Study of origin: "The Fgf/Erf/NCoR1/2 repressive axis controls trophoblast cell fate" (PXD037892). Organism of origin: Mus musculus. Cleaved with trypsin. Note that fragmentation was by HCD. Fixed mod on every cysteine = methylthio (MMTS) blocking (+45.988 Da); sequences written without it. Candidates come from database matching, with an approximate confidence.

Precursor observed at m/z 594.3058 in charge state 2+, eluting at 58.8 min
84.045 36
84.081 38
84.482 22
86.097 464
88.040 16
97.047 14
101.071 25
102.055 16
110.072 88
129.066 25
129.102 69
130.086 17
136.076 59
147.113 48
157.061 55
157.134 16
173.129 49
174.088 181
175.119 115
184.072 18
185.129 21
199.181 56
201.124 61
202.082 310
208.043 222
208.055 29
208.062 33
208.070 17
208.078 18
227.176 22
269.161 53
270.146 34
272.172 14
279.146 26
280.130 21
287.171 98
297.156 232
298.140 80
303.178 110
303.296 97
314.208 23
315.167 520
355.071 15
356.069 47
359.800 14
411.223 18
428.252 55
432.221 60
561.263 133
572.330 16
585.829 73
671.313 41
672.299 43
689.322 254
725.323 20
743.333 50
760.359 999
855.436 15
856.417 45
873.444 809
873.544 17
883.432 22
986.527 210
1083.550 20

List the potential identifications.
NSLLAQEEQR 99%

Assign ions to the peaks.
84.045 (imm E-18), 86.097 (imm L/I), 101.071 (imm Q), 102.055 (imm E), 157.134 (int(LA-28)), 173.129 (int(SL-28)), 174.088 (a2), 175.119 (y1), 184.072 (b2-18), 185.129 (int(LA)), 199.181 (int(LL-28)), 201.124 (int(SL)), 202.082 (b2), 227.176 (int(LL)), 287.171 (a3), 297.156 (b3-18), 298.140 (b3-17), 303.178 (y2), 314.208 (int(SLL)), 315.167 (b3), 411.223 (b4-17), 428.252 (b4), 432.221 (y3), 561.263 (y4), 671.313 (y5-18), 672.299 (y5-17), 689.322 (y5), 743.333 (y6-17), 760.359 (y6), 855.436 (y7-18), 856.417 (y7-17), 873.444 (y7), 986.527 (y8)